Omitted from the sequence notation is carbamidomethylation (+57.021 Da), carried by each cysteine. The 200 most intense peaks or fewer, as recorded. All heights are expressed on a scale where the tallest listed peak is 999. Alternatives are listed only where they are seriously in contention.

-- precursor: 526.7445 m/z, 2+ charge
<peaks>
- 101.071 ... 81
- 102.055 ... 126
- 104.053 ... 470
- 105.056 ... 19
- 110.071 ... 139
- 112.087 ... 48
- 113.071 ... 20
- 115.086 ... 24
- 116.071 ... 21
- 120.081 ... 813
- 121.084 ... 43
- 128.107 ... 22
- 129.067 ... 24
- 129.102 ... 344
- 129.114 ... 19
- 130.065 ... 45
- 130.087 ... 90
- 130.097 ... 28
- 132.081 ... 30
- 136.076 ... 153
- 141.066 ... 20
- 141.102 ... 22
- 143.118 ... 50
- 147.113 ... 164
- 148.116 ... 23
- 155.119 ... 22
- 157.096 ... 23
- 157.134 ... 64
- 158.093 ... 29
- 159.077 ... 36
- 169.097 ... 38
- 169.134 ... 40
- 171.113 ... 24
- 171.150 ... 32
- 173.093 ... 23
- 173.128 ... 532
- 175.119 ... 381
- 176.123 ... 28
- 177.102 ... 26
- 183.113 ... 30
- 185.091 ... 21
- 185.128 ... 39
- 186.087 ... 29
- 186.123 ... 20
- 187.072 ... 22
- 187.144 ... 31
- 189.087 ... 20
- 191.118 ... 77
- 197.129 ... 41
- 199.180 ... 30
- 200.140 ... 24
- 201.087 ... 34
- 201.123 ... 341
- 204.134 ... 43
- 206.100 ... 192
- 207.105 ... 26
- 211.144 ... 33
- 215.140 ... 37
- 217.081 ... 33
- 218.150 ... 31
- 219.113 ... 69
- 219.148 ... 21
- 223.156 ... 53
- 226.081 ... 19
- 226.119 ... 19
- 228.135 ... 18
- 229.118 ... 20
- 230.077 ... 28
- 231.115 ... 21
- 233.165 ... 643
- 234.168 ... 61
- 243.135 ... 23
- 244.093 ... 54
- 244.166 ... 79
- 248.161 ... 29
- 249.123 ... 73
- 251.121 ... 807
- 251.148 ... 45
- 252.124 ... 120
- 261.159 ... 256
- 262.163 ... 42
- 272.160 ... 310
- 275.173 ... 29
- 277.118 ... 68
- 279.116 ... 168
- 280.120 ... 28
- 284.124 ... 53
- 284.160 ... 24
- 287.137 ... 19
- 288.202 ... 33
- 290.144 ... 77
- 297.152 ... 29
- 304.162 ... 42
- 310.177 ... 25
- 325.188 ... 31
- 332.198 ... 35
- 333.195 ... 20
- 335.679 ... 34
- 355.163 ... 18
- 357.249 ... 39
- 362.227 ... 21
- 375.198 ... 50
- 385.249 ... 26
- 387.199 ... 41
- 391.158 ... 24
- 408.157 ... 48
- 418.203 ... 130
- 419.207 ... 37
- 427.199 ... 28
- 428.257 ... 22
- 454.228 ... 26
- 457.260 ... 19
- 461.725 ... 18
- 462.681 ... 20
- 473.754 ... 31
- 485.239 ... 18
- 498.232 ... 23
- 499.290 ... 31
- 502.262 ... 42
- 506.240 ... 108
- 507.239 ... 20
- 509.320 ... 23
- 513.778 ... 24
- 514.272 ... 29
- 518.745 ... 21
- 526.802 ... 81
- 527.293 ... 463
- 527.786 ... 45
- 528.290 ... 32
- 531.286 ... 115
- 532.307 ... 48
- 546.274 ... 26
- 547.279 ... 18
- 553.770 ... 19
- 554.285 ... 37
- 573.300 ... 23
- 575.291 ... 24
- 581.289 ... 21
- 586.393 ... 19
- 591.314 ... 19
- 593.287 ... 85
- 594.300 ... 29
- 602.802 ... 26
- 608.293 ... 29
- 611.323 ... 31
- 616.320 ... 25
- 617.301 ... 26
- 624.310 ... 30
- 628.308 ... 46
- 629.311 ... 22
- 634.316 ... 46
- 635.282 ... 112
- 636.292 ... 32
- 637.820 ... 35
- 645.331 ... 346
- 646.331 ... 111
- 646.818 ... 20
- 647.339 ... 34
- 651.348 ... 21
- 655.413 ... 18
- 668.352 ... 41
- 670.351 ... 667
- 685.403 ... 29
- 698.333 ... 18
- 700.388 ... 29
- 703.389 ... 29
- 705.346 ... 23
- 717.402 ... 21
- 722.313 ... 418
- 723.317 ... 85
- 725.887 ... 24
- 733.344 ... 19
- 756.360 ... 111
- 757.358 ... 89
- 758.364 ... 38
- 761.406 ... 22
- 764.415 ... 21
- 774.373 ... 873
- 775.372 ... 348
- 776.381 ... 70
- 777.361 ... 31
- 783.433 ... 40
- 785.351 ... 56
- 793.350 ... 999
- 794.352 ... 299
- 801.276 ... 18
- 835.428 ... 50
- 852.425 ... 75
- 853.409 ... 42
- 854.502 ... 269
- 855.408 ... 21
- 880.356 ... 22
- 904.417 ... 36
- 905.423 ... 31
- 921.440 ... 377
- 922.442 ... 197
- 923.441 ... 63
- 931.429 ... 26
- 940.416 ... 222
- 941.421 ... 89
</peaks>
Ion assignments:
175.12 y1
290.14 y2
418.20 y3
531.29 y4
645.33 y5
774.37 y6
921.44 y7
279.12 b2
408.16 b3
635.28 b5
158.09 y1-NH3
628.31 y5-NH3
756.36 y6-H2O
904.42 y7-NH3
251.12 a2
391.16 internal-FEN
101.07 immonium Q
102.06 immonium E
104.05 immonium M
112.09 immonium R-NH3
120.08 immonium F
129.11 immonium R
105.06 immonium M isotope
121.08 immonium F isotope
176.12 y1 isotope
252.12 a2 isotope
280.12 b2 isotope
419.21 y3 isotope
629.31 y5-NH3 isotope
646.33 y5 isotope
647.34 y5 2nd isotope
757.36 y6-H2O isotope
758.36 y6-H2O 2nd isotope
775.37 y6 isotope
776.38 y6 2nd isotope
905.42 y7-NH3 isotope
922.44 y7 isotope
923.44 y7 2nd isotope
Candidate sequences:
1. MFENLQDR 0.99
PTMs: none; Formula: C44H69N13O15S; Mass error: -1.2 ppm; Explained intensity: 37%; Cleavages seen: 7 of 7; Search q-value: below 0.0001

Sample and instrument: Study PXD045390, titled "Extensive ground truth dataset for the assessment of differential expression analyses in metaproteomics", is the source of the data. Proteolysis was carried out with trypsin. The fragmentation method was HCD, and the measurements were made on Orbitrap Exploris 480.